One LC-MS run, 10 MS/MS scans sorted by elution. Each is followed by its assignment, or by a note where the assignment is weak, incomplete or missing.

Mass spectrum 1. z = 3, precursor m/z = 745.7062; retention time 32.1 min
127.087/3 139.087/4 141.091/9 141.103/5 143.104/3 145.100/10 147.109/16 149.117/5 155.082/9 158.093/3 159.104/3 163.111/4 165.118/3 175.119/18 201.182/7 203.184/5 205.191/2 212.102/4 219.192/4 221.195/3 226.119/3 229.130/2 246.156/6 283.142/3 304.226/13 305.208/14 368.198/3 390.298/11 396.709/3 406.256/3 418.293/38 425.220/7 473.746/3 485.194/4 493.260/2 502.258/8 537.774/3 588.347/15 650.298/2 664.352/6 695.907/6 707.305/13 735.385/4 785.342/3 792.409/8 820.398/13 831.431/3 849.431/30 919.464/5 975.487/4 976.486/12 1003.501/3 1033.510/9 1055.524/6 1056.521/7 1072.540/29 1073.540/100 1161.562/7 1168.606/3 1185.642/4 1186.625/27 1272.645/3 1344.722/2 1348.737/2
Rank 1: [iTRAQ8plex]-TSGGGAGGPGAGAGGVLGC[Propionamide]TEAR, moderate
Fragment matches: y(1) 175.119, y(2) 246.156, y(5) 650.298, y(6) 707.305, y(7) 820.398, y(8) 919.464, y(9) 976.486, y(10) 1033.510, y(12) 1161.562, b(1) 406.256, b(5) 664.352, b(6) 735.385, b(7) 792.409, b(8) 849.431, b(10) 1003.501, y(1)-17 158.093, y(2)-17 229.130, b(8)-18 831.431, b(11)-18 1056.521, internal-GGP 212.102, internal-PGA 226.119

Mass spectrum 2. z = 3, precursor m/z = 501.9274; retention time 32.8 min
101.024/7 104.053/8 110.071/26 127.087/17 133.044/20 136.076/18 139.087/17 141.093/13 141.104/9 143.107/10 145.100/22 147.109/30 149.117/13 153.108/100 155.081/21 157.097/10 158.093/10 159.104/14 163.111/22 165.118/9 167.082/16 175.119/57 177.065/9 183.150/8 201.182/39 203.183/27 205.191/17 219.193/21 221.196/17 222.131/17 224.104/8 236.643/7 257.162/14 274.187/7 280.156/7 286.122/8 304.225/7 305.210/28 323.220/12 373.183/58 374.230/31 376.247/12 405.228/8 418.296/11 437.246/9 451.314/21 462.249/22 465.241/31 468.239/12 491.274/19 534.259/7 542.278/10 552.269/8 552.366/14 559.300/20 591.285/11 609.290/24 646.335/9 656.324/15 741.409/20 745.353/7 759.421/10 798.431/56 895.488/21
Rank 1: no reliable match

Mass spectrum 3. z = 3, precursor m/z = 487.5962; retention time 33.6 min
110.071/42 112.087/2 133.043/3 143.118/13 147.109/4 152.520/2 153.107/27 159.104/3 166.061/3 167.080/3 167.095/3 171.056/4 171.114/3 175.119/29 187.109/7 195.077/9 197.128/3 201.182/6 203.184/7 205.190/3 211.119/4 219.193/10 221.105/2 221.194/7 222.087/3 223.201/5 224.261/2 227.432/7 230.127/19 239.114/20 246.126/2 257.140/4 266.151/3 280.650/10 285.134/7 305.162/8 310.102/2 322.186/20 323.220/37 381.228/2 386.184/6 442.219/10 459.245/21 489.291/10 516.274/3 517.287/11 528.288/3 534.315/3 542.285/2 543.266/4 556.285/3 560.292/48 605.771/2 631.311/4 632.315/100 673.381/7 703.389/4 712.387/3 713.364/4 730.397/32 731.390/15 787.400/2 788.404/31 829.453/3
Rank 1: [iTRAQ8plex]-Q[Ammonia-loss]TDVGITHFR, moderate
Fragment matches: y(1) 175.119, y(2) 322.186, y(3) 459.245, y(3)^2 230.127, y(4) 560.292, y(4)^2 280.650, y(5) 673.381, y(6) 730.397, y(7) 829.453, b(2) 517.287, b(3) 632.315, b(4) 731.390, b(5) 788.404, y(2)-17 305.162, y(3)-17 442.219, y(4)-18 542.285, y(4)-17 543.266, y(6)-18 712.387, b(4)-18 713.364, a(2) 489.291, a(4) 703.389, internal-GI-28 143.118, internal-GI 171.114, internal-TH-28 211.119, internal-TH-18 221.105, internal-TH 239.114, internal-HF-28 257.140, internal-HF 285.134, internal-THF 386.184, immonium H 110.071, immonium R-17 112.087

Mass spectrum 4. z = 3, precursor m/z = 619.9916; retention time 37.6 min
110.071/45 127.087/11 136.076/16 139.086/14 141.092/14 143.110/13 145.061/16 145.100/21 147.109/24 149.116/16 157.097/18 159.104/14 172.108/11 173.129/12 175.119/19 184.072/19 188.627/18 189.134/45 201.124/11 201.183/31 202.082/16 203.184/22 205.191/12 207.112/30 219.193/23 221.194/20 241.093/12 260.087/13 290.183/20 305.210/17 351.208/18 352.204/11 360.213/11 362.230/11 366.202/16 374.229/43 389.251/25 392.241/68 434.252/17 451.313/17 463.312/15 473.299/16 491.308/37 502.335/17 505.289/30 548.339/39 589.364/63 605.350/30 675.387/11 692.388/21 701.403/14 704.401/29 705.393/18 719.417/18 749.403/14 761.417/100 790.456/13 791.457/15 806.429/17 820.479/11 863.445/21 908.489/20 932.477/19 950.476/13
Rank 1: [iTRAQ8plex]-SVGGSGGGSFGDSLVTR[Methyl], strong
Monoisotopic mass: 1856.9535 Da
Fragment matches: y(1) 189.134, y(2) 290.183, y(3) 389.251, y(4) 502.335, y(5) 589.364, y(6) 704.401, y(7) 761.417, y(8) 908.489, b(1) 392.241, b(2) 491.308, b(3) 548.339, b(4) 605.350, b(5) 692.388, b(6) 749.403, b(7) 806.429, b(8) 863.445, b(9) 950.476, y(1)-17 172.108, b(2)-18 473.299, b(9)-18 932.477, a(2) 463.312, internal-GS 145.061, internal-VG 157.097, internal-SL-28 173.129, internal-GGS-18 184.072, internal-SL 201.124, internal-GGS 202.082, internal-GDS 260.087, cleaved tag 305.210

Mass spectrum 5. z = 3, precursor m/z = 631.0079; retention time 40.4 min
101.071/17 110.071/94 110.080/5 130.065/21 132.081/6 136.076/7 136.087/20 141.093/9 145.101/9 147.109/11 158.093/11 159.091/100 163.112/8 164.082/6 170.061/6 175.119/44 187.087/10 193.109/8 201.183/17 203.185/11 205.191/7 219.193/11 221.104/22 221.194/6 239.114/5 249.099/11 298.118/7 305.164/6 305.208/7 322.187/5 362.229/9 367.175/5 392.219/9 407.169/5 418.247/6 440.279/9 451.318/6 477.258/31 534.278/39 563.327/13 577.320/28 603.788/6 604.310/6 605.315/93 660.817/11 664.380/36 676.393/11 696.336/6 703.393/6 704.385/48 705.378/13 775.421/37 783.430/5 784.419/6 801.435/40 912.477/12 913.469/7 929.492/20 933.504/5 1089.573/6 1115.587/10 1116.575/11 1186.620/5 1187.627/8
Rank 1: [iTRAQ8plex]-GDGAVAWQHTQLFR with an M+1 precursor, strong
Monoisotopic mass: 1888.9851 Da
Fragment matches: y(1) 175.119, y(2) 322.187, y(4) 563.327, y(5) 664.380, y(6) 801.435, y(7) 929.492, y(8) 1115.587, y(9) 1186.620, b(1) 362.229, b(2) 477.258, b(3) 534.278, b(4) 605.315, b(5) 704.385, b(6) 775.421, b(8) 1089.573, y(1)-17 158.093, y(2)-17 305.164, y(3)-17 418.247, y(6)-18 783.430, y(6)-17 784.419, y(6)-18^2 392.219, y(7)-17 912.477, a(4) 577.320, a(5) 676.393, internal-HT-18 221.104, internal-HT 239.114, immonium Q 101.071, immonium H 110.071, immonium W 159.091, y(9) isotope 1187.627

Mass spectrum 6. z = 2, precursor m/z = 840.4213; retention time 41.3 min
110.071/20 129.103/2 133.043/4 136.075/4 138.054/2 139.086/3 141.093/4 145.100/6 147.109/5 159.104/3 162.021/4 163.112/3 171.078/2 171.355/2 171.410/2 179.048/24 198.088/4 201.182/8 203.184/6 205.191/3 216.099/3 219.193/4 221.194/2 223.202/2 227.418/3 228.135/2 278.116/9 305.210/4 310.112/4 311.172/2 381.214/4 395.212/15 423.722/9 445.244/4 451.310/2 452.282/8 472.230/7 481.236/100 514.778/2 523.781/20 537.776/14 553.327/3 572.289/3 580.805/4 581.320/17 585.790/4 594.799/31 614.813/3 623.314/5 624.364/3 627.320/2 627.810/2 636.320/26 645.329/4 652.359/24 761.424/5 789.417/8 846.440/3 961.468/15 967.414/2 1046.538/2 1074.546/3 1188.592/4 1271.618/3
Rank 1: [iTRAQ8plex]-FEAHGDINTIVC[Carbamidomethyl], very strong
Monoisotopic mass: 1678.8292 Da
Specificity: one end was not made by the enzyme
Fragment matches: y(1) 179.048, y(2) 278.116, b(1) 452.282, b(2) 581.320, b(3) 652.359, b(4) 789.417, b(5) 846.440, b(6) 961.468, b(6)^2 481.236, b(7) 1074.546, b(7)^2 537.776, b(8) 1188.592, b(8)^2 594.799, b(9)^2 645.329, b(6)-18^2 472.230, b(8)-18^2 585.790, b(9)-18 1271.618, b(9)-18^2 636.320, a(2) 553.327, a(3) 624.364, a(4) 761.424, internal-NT-18 198.088, internal-NT 216.099, internal-IN 228.135, internal-HGD 310.112, immonium H 110.071, immonium C(cam) 133.043, cleaved tag 305.210

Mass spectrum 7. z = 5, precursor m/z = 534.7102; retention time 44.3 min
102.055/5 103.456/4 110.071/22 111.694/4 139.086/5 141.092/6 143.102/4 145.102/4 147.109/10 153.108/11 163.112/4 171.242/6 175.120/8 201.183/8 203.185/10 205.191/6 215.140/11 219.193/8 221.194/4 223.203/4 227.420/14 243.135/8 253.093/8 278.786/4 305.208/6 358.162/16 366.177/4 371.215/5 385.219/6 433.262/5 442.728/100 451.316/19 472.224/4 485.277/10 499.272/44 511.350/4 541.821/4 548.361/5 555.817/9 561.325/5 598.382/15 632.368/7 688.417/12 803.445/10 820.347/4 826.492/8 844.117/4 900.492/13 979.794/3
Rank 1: [iTRAQ8plex]-QQAHDLLINK[iTRAQ8plex]PDGT[Dehydrated]FLLR, moderate; or [iTRAQ8plex]-QQAHDLLINK[iTRAQ8plex]PD[Dehydrated]GTFLLR, very weak
Fragment matches (first sequence): y(1) 175.120, y(4) 548.361, y(6) 688.417, y(7) 803.445, y(8) 900.492, b(2) 561.325, b(3) 632.368, b(4)^2 385.219, b(5)^2 442.728, b(6)^2 499.272, b(7)^2 555.817, internal-HD 253.093, internal-HDL 366.177, immonium H 110.071

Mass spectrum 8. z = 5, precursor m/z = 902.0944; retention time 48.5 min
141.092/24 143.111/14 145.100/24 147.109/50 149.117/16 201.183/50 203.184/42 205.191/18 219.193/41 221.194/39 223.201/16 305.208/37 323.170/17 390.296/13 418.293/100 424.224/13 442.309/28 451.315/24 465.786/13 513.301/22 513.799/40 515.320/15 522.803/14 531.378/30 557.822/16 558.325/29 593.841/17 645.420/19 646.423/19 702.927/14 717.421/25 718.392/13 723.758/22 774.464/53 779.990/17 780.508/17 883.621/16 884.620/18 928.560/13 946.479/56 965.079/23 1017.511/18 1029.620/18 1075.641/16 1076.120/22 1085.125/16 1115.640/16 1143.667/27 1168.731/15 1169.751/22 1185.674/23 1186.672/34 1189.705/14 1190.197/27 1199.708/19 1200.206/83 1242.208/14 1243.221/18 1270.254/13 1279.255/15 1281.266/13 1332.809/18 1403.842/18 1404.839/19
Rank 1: [iTRAQ8plex]-RVEIQVPK[iTRAQ8plex]PAEGPASPIPPQTLENSELAPMSQLQSR with an M+3 precursor, weak
Fragment matches: y(6) 718.392, y(8) 946.479, y(9) 1017.511, b(5)^2 465.786, b(6) 1029.620, b(6)^2 515.320, b(8)^2 779.990, b(11)^2 928.560, b(17)^2 1189.705, b(28)^3 1186.672, b(15)-18^2 1075.641, b(15)-17^2 1076.120, b(17)^2 isotope 1190.197

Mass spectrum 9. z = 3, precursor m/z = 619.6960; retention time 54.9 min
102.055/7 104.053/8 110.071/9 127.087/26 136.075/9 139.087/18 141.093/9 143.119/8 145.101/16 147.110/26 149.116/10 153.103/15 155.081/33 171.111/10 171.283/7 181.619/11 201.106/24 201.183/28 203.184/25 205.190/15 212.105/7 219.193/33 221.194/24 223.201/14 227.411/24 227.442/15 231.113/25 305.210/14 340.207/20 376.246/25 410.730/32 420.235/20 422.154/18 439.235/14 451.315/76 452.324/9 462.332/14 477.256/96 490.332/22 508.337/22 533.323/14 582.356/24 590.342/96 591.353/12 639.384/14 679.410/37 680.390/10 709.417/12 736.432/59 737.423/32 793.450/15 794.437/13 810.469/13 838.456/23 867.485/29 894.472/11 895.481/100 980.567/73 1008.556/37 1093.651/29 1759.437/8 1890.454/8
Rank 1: [iTRAQ8plex]-D[Carbamidomethyl]IFTGLIGPMK[iTRAQ8plex], moderate
Fragment matches: y(1) 451.315, y(2) 582.356, y(3) 679.410, y(3)^2 340.207, y(4) 736.432, b(1) 477.256, b(2) 590.342, b(3) 737.423, b(4) 838.456, b(5) 895.481, b(6) 1008.556, a(3) 709.417, a(5) 867.485, a(6) 980.567, internal-GP-28 127.087, internal-GP 155.081, internal-GL 171.111, immonium M 104.053, cleaved tag 305.210

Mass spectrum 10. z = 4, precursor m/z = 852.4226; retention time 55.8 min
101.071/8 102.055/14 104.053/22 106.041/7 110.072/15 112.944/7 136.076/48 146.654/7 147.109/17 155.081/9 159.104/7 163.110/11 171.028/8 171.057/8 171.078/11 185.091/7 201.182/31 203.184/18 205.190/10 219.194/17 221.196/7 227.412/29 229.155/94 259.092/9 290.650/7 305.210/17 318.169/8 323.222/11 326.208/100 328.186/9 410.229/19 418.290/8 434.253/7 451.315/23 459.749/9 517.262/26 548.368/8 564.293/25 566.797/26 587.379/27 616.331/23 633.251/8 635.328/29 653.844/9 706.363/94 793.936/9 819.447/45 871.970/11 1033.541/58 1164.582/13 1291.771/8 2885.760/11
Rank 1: [iTRAQ8plex]-SGDAAIVDMVP[Oxidation]GK[iTRAQ8plex]PMC[Carbamidomethyl]VESFSDYPPL, moderate; or [iTRAQ8plex]-SGDAAIVDMVPGK[iTRAQ8plex]PM[Oxidation]C[Carbamidomethyl]VESFSDYPPL, very weak; or [iTRAQ8plex]-SGDAAIVDMVPGK[iTRAQ8plex]P[Oxidation]MC[Carbamidomethyl]VESFSDYPPL, very weak
Fragment matches (first sequence): y(2) 229.155, y(3) 326.208, b(3) 564.293, b(4) 635.328, b(5) 706.363, b(6) 819.447, b(8) 1033.541, b(9) 1164.582, internal-IVD 328.186, internal-GK[iTRAQ8plex]P 587.379, immonium E 102.055, immonium M 104.053, immonium Y 136.076, cleaved tag 305.210

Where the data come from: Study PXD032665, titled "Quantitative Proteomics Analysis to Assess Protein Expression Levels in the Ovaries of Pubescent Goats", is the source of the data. Organism(s): Capra hircus. Digestion was done with trypsin. Data acquired on Q Exactive HF.